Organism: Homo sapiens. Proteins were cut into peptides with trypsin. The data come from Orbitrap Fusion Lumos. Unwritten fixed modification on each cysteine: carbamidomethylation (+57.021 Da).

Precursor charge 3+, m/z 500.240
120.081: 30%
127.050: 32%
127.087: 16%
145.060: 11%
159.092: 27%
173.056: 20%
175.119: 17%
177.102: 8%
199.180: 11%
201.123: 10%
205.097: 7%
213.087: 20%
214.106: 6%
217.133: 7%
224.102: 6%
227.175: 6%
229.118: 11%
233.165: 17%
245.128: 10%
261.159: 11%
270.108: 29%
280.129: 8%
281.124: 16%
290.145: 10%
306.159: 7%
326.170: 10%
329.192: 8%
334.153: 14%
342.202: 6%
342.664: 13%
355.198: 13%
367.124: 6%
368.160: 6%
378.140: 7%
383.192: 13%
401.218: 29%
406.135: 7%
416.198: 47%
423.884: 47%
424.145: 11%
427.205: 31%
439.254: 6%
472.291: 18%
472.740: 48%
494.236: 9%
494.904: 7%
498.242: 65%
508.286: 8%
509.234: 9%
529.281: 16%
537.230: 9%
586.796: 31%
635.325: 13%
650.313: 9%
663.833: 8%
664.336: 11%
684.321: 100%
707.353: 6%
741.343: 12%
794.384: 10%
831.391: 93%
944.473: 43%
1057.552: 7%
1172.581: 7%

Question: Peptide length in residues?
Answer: 13 amino acid residues.

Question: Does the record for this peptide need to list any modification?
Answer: The answer is no.

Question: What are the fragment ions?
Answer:
| m/z | ion |
|---|---|
| 120.081 | immonium F |
| 145.060 | a2 |
| 159.092 | immonium W |
| 173.056 | b2 |
| 175.119 | y1 |
| 199.180 | internal II-CO |
| 201.123 | internal DI-CO |
| 213.087 | internal PD |
| 214.106 | y3++ |
| 227.175 | internal II |
| 229.118 | internal DI |
| 233.165 | internal IF-CO |
| 261.159 | internal IF |
| 270.108 | internal DGP |
| 290.145 | y2 |
| 326.170 | internal PDI |
| 334.153 | y5-NH3++ |
| 342.202 | internal DII |
| 342.664 | y5++ |
| 383.192 | internal GPDI |
| 416.198 | y6++ |
| 423.884 | y10+++ |
| 424.145 | b5-H2O |
| 427.205 | y3 |
| 439.254 | internal PDII |
| 472.740 | y7++ |
| 494.236 | parent-H2O+++ |
| 498.242 | y4 |
| 529.281 | y8++ |
| 537.230 | b6-H2O |
| 586.796 | y9++ |
| 635.325 | y10++ |
| 650.313 | b7-H2O |
| 663.833 | y11++ |
| 664.336 | y11++ M+1 |
| 684.321 | y5 |
| 831.391 | y6 |
| 944.473 | y7 |
| 1057.552 | y8 |
| 1172.581 | y9 |

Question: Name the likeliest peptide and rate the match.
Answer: GDGPDIIFWAHDR (0.99)